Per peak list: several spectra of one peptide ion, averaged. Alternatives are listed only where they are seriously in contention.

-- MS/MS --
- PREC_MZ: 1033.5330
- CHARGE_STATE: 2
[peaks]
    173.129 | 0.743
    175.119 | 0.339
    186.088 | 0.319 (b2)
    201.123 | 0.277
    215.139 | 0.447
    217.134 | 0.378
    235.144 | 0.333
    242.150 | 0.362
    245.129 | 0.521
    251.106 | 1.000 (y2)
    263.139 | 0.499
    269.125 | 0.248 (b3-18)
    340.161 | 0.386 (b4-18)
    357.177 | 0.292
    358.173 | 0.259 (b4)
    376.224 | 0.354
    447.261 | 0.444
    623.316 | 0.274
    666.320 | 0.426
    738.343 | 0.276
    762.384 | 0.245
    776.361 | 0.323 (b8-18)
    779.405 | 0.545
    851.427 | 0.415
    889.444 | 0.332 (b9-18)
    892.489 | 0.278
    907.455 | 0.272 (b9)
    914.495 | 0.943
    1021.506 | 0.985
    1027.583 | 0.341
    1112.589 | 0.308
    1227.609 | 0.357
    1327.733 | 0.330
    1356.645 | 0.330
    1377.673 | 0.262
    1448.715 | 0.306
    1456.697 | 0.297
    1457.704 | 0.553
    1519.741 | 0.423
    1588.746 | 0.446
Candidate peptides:
1. GQTAYSSVILGNVGNQLLTM - tentative, 60%
2. none of these - tentative, 40%

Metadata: The specimen is from Escherichia coli. The data were collected using HCD fragmentation.